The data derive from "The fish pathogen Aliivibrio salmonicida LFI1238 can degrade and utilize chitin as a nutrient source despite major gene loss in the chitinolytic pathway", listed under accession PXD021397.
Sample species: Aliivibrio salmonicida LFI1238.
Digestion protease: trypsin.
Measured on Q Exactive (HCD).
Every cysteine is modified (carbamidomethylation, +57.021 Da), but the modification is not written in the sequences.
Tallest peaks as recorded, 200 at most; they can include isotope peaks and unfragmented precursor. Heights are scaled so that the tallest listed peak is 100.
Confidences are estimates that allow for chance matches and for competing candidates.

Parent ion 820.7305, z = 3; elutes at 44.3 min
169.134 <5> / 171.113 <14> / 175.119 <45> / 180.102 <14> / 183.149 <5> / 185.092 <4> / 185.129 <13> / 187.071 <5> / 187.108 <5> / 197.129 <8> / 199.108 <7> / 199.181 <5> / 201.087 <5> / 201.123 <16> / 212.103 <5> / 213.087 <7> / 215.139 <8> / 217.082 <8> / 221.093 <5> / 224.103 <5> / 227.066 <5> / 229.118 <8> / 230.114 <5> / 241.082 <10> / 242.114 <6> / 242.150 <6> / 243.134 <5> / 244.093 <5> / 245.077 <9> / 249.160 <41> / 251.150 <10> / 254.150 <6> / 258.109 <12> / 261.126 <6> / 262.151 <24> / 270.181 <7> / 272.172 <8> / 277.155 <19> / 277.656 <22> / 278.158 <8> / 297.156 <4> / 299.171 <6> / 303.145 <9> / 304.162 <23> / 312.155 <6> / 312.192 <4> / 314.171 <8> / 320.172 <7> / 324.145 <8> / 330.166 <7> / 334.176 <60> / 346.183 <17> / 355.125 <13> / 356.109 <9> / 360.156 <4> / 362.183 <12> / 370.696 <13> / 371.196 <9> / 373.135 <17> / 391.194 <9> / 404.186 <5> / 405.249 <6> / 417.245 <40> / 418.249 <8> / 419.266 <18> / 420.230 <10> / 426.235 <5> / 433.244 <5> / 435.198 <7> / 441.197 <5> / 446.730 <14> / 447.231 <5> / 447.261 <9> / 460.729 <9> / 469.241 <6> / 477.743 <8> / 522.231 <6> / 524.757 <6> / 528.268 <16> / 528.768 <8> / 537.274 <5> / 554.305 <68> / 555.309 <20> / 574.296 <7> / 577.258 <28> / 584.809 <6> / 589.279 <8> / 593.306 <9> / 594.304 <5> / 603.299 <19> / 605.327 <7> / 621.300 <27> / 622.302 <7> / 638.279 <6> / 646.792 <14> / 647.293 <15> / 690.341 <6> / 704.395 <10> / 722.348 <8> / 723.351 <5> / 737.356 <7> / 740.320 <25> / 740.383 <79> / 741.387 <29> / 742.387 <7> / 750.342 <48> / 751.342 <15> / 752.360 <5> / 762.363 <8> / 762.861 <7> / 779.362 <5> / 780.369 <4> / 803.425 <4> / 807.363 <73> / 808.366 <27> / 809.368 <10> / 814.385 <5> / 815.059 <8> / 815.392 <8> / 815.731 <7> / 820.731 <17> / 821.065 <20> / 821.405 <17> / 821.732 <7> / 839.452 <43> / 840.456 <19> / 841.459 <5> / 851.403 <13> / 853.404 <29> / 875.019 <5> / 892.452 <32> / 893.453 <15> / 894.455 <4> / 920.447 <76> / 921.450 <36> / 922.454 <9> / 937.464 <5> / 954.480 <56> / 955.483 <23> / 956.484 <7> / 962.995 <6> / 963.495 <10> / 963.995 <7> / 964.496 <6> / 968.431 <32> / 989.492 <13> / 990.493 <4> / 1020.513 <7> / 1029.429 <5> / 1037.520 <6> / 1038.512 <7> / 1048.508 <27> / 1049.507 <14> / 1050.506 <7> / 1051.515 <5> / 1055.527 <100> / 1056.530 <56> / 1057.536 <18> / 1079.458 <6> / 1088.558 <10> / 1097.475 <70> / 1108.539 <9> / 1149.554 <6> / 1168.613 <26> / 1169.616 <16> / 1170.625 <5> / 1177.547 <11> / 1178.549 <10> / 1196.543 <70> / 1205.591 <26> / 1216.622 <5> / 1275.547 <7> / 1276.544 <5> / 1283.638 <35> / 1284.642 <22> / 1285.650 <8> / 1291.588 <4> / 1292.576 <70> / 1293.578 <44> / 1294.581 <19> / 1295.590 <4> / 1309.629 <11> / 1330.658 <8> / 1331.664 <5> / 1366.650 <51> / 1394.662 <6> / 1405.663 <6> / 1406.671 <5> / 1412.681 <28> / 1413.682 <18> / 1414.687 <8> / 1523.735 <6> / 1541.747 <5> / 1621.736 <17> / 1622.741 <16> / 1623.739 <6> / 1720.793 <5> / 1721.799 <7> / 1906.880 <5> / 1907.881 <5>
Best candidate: YRDSVEGLQEDITDVWHLER
Est. probability: 99%
Alternative assignments: none
Mods: none | Formula: C107H162N30O37 | Theoretical neutral mass: 2459.1717 Da | Mass error: -0.8 ppm | Share of listed intensity explained: 68% | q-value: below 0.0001 | Species: Aliivibrio salmonicida | Observed mass: 2459.170 Da
Matched peaks: 171.113 is internal GL, 175.119 is y1+, 187.071 is internal EG, 187.108 is internal SV, 197.129 is internal IT-H2O, 201.123 is internal VE-CO, 215.139 is internal IT, 217.082 is internal TD, 227.066 is internal ED-H2O, 229.118 is internal VE, 230.114 is internal QE-CO, 242.150 is internal LQ, 243.134 is internal LE, 245.077 is internal ED, 251.150 is internal HL, 258.109 is internal QE, 277.656 is y4++, 278.158 is y4++ isotope, 299.171 is internal GLQ, 303.145 is b2-NH3+, 304.162 is y2+, 312.155 is internal DIT-H2O, 320.172 is b2+, 324.145 is internal WH, 330.166 is internal DIT, 355.125 is internal QED-H2O, 362.183 is y5-NH3++, 370.696 is y5++, 371.196 is internal LQE, 373.135 is internal QED, 404.186 is b7++, 417.245 is y3+, 418.249 is y3+ isotope, 420.230 is y6++, 435.198 is b3+, 460.729 is b8++, 477.743 is y7++, 522.231 is b4+, 524.757 is b9++, 528.268 is y8++, 528.768 is y8++ isotope, 537.274 is y4-NH3+, 554.305 is y4+, 555.309 is y4+ isotope, 584.809 is y9++, 589.279 is b10++, 593.306 is a5+, 594.304 is a5+ isotope, 621.300 is b5+, 622.302 is b5+ isotope, 638.279 is b11-NH3++, 646.792 is b11++, 647.293 is b11++ isotope, 722.348 is a6+, 723.351 is a6+ isotope, 740.383 is y5+, 741.387 is y5+ isotope, 742.387 is y5+ 2nd isotope, 750.342 is b6+, 751.342 is b6+ isotope, 762.363 is y12-NH3++, 762.861 is y12-NH3++ isotope, 807.363 is b7+, 808.366 is b7+ isotope, 809.368 is b7+ 2nd isotope, 815.059 is precursor-NH3+++, 815.392 is precursor-NH3+++ isotope, 815.731 is precursor-NH3+++ 2nd isotope, 820.731 is precursor+++, 821.065 is precursor+++ isotope, 821.405 is precursor+++ 2nd isotope, 821.732 is precursor+++ 3rd isotope, 839.452 is y6+, 840.456 is y6+ isotope, 841.459 is y6+ 2nd isotope, 892.452 is a8+, 893.453 is a8+ isotope, 894.455 is a8+ 2nd isotope, 920.447 is b8+, 921.450 is b8+ isotope, 922.454 is b8+ 2nd isotope, 954.480 is y7+, 955.483 is y7+ isotope, 956.484 is y7+ 2nd isotope, 1020.513 is a9+, 1037.520 is y8-H2O+, 1048.508 is b9+, 1049.507 is b9+ isotope, 1050.506 is b9+ 2nd isotope, 1051.515 is b9+ 3rd isotope, 1055.527 is y8+, 1056.530 is y8+ isotope, 1057.536 is y8+ 2nd isotope, 1149.554 is a10+, 1168.613 is y9+, 1169.616 is y9+ isotope, 1170.625 is y9+ 2nd isotope, 1177.547 is b10+, 1178.549 is b10+ isotope, 1275.547 is b11-NH3+, 1276.544 is b11-NH3+ isotope, 1283.638 is y10+, 1284.642 is y10+ isotope, 1285.650 is y10+ 2nd isotope, 1292.576 is b11+, 1293.578 is b11+ isotope, 1294.581 is b11+ 2nd isotope, 1295.590 is b11+ 3rd isotope, 1394.662 is y11-H2O+, 1405.663 is b12+, 1406.671 is b12+ isotope, 1412.681 is y11+, 1413.682 is y11+ isotope, 1414.687 is y11+ 2nd isotope, 1621.736 is b14+, 1622.741 is b14+ isotope, 1623.739 is b14+ 2nd isotope, 1720.793 is b15+, 1721.799 is b15+ isotope, 1906.880 is b16+, 1907.881 is b16+ isotope